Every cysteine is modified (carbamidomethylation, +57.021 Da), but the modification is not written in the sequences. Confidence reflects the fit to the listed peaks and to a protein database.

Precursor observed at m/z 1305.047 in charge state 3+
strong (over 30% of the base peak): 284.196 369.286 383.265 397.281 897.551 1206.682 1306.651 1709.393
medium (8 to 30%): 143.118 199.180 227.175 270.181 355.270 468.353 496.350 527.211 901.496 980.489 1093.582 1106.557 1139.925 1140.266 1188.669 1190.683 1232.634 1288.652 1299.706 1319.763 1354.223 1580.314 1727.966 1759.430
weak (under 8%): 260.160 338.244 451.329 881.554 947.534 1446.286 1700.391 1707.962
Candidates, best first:
1. LLGIVPEANDGHLATLLPMLHTESALPPDGRPTLLP[Oxidation]K - moderate
Peak identities:
a(2) 199.18
b(2) 227.18
y(2) 260.16
GIV internal 270.18
b(3) 284.20
a(4) 369.29
LGIV internal 383.27
b(4) 397.28
a(5) 468.35
b(5) 496.35
PEAND internal 527.21
y(8) 897.55
y(20)^2 1093.58
y(11)-H2O 1188.67
y(11) 1206.68
y(12) 1319.76
b(26)^2 1354.22
y(27)^2 1446.29
y(32)-H2O^2 1700.39
y(32)^2 1709.39
b(17) 1727.97

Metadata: Organism: Homo sapiens. Protease used: trypsin. Method used for fragmentation: HCD.